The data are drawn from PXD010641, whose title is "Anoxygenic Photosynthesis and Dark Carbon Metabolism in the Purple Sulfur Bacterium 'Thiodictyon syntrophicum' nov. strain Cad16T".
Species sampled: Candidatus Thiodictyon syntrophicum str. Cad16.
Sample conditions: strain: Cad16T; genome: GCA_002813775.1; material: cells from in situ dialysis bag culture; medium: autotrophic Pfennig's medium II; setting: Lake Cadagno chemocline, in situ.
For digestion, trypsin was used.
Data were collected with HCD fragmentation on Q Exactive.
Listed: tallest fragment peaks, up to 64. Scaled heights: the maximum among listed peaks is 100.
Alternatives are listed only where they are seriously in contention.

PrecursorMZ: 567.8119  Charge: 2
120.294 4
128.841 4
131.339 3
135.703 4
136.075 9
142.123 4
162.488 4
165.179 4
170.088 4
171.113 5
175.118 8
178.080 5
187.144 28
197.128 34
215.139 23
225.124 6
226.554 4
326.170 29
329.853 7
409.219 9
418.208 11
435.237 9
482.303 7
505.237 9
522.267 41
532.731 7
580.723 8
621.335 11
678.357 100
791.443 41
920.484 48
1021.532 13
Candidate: ITELGVSPYR
Confidence: 0.99
PTMs: none
Molecular formula: C51H83N13O16
Precursor mass error: +1.0 ppm
Intensity explained: 83%
Bond coverage: 8 of 9
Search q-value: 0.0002
Order taken from the database: P8-Y9
What each peak is: {"175.12": "y_1", "435.24": "y_3", "522.27": "y_4", "621.34": "y_5", "678.36": "y_6", "791.44": "y_7", "920.48": "y_8", "1021.53": "y_9", "215.14": "b_2", "418.21": "y_3-NH3", "505.24": "y_4-NH3", "197.13": "b_2-H2O", "326.17": "b_3-H2O", "187.14": "a_2", "171.11": "internal-LG", "136.08": "immonium Y"}